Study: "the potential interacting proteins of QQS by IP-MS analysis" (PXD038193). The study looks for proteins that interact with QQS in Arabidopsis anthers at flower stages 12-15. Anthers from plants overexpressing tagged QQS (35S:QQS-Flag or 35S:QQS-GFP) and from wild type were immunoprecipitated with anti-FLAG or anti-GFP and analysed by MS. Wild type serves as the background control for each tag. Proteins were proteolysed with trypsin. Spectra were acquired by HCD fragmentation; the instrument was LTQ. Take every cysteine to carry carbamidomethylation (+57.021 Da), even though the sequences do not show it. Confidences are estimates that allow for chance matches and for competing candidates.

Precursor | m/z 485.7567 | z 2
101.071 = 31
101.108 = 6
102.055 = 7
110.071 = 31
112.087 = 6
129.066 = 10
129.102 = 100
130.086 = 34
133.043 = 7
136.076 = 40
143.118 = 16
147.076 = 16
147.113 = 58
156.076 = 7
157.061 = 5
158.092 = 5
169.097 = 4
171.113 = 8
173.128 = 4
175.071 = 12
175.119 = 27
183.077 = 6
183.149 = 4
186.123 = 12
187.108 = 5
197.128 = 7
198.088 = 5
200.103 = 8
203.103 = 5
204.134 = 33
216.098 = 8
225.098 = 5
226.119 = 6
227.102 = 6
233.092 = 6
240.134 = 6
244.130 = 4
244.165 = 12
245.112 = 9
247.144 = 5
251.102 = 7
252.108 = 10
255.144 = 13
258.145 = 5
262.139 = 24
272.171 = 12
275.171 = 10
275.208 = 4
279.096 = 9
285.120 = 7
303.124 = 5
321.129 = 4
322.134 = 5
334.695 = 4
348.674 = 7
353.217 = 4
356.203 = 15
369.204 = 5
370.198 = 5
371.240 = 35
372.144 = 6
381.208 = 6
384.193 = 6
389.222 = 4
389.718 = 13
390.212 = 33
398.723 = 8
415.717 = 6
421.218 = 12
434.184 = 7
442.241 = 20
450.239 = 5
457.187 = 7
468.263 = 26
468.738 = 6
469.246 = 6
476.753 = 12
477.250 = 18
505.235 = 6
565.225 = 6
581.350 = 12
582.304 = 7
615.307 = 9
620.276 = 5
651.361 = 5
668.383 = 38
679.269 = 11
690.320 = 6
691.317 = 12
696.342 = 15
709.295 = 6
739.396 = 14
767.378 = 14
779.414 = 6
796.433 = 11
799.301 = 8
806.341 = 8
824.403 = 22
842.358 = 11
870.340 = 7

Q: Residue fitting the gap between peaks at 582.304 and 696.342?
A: The two peaks differ by 114.038; this matches asparagine (N), residue mass 114.043.

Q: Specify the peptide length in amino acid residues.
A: Length: 9 residues.

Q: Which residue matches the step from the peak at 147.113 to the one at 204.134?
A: The separation is 57.021, consistent with glycine (G) at residue mass 57.021.

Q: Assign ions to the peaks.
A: y1 +K at 147.113; y2 +G at 204.134; y3 +A at 275.171; y6 +PEN at 615.307; y8++ +QR at 450.239; b2 +AQ at 200.103; b3 +R at 356.203; b5 +PE at 582.304; b6 +N at 696.342; b6++ at 348.674; b7 +A at 767.378; b7++ at 384.193; b8 +G at 824.403; y1-H2O at 129.102; y1-NH3 at 130.086; y2-H2O at 186.123; y2-NH3 at 187.108; y3-NH3 at 258.145; b2-NH3 at 183.077; precursor-H2O++ at 476.753; immonium Q at 101.071; immonium K at 101.108; immonium E at 102.055; immonium R-NH3 at 112.087

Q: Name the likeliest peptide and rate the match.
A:
1) AQRPENAGK (prob. 99%)

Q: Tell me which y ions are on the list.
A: y1, y2, y3, y6 and y8.

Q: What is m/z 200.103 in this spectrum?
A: It is b2 at m/z 200.103: the first 2 residues (AQ), charge 1+.